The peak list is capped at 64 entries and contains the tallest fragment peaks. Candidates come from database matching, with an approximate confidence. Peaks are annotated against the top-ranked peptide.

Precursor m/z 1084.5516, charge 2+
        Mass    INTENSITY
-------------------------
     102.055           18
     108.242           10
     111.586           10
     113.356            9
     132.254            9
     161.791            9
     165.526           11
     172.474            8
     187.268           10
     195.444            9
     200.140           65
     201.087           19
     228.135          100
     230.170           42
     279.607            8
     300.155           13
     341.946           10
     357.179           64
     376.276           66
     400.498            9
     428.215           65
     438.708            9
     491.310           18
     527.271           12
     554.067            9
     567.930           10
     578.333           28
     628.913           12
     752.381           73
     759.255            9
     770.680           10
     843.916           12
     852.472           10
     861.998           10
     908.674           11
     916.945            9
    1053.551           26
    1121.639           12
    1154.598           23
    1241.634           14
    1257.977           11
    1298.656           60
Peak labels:
ion	m/z
immonium E	102.055
a2	200.140
internal EA	201.087
b2	228.135
whole tag	230.170
internal EAV	300.155
b3	357.179
y1	376.276
b4	428.215
y2	491.310
y3	578.333
y4	752.381
y7	1053.551
y8	1154.598
y9	1241.634
y10	1298.656
Possible identities:
1. NLEAVETLGSTSTIC(+71.04)SDK(+229.16) (99%)
Modifications: propionamide on C15 and a TMT 6/10/11-plex tag on K18
Formula: C87[13C]4H155N22[15N]O35S
Monoisotopic mass: 2167.0881 Da
Intensity explained: 73%
Observed mass: 2167.089 Da
Order not shown by the fragments: N1-L2, V5-L8, S12-I14

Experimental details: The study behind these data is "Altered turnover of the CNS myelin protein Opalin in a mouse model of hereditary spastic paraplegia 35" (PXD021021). Sample organism: Mus musculus. Sample conditions: material: brain myelin; mixed conditions: wild type and FA2H knockout at 6, 13 and 17 months. The peptides come from proteins digested with trypsin. Instrument of acquisition: LTQ Orbitrap Velos. Fragment peaks have been charge-reduced to 1+ wherever their charge could be determined.